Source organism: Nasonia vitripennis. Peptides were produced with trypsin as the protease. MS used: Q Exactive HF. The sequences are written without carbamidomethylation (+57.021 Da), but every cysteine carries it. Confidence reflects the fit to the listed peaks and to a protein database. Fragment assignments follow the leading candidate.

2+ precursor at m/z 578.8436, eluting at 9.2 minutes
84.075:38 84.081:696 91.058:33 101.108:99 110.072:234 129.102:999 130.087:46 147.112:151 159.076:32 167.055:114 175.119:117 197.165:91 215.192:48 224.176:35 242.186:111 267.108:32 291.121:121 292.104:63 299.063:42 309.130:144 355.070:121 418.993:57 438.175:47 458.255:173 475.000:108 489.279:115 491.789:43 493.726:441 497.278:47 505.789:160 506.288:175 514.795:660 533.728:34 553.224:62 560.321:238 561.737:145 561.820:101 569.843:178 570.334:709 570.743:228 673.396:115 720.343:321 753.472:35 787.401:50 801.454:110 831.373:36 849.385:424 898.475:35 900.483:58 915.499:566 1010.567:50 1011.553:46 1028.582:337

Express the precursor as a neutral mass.
1155.673 Da; that is (m/z − 1.00728) times 2.

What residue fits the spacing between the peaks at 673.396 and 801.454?
The spacing of 128.058 matches glutamine (Q), whose residue mass is 128.059.

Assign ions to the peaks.
147.112 = y_1+, 673.396 = y_5+, 801.454 = y_6+, 915.499 = y_7+, 458.255 = y_7++, 1028.582 = y_8+, 514.795 = y_8++, 242.186 = b_2+, 753.472 = b_6+, 1010.567 = b_8+, 505.789 = b_8++, 129.102 = y_1-H2O+, 130.087 = y_1-NH3+, 898.475 = y_7-NH3+, 1011.553 = y_8-NH3+, 224.176 = b_2-H2O+, 497.278 = b_8-NH3++, 101.108 = a_1+, 569.843 = precursor-H2O++, 570.334 = precursor-NH3++, 84.081 = imm. K-NH3, 506.288 = b_8++ isotope

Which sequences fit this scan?
KLNQLRQEK (confidence 0.99)

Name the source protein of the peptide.
Coiled-coil domain-containing protein 6 (A0A7M7Q5J5), residues 121 to 129.

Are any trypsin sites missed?
2: after K1 and R6.